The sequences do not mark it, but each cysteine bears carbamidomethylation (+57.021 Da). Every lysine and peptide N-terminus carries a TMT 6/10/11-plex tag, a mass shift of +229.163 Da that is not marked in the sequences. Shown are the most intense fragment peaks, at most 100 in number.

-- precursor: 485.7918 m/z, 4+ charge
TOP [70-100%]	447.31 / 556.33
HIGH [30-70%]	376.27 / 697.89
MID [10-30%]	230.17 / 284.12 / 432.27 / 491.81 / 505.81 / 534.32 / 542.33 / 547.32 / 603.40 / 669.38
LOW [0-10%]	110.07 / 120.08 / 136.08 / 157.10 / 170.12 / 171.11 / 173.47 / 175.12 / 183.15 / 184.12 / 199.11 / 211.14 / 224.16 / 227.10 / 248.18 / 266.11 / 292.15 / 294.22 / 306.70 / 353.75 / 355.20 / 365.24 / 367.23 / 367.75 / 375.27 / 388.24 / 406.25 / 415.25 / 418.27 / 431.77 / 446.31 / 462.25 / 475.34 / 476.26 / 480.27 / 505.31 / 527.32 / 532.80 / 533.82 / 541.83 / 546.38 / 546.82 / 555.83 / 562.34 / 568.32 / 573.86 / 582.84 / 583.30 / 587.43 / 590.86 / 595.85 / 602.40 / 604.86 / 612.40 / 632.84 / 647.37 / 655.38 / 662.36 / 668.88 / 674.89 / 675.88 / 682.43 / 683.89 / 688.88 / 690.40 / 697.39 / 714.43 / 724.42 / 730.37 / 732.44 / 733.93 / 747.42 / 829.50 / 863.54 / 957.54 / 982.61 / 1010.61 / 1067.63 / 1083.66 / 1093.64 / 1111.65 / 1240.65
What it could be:
* KFEFTPEGVAK: very strong
Molecular formula: C83[13C]12H149N16[15N]3O23
Precursor mass error: -0.3 ppm
Intensity explained: 74%
Cleavages seen: 10 of 10
Taxon: Chaetomium thermophilum
Precursor neutral mass: 1939.138 Da
Termini: one end was not made by the enzyme
Annotation:
* 376.27 = y1
* 447.31 = y2
* 224.16 = y2++
* 546.38 = y3
* 603.40 = y4
* 732.44 = y5
* 829.50 = y6
* 415.25 = y6++
* 587.43 = b1
* 294.22 = b1++
* 367.75 = b2++
* 863.54 = b3
* 432.27 = b3++
* 1010.61 = b4
* 505.81 = b4++
* 1111.65 = b5
* 556.33 = b5++
* 604.86 = b6++
* 669.38 = b7++
* 697.89 = b8++
* 747.42 = b9++
* 714.43 = y5-H2O
* 406.25 = y6-H2O++
* 1093.64 = b5-H2O
* 547.32 = b5-H2O++
* 595.85 = b6-H2O++
* 688.88 = b8-H2O++
* 982.61 = a4
* 1083.66 = a5
* 157.10 = internal GV
* 171.11 = internal VA
* 199.11 = internal TP
* 227.10 = internal PE
* 266.11 = internal PEG-H2O
* 284.12 = internal PEG
* 120.08 = F immonium
* 230.17 = intact tag

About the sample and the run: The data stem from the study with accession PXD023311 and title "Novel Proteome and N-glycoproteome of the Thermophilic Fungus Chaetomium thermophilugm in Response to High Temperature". The sample was taken from Thermochaetoides thermophila. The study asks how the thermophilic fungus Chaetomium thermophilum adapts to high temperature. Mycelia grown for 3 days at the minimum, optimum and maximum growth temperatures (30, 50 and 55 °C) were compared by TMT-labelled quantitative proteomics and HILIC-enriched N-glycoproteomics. Experimental condition: strain: CGMCC 3.17990; material: mycelium; medium: CCM medium; time: 3 days growth; temperature: 30, 50 and 55 °C mixed in one TMT set; fraction: 11. Protein digestion was performed with trypsin. Run on Q Exactive Plus, fragmented with HCD.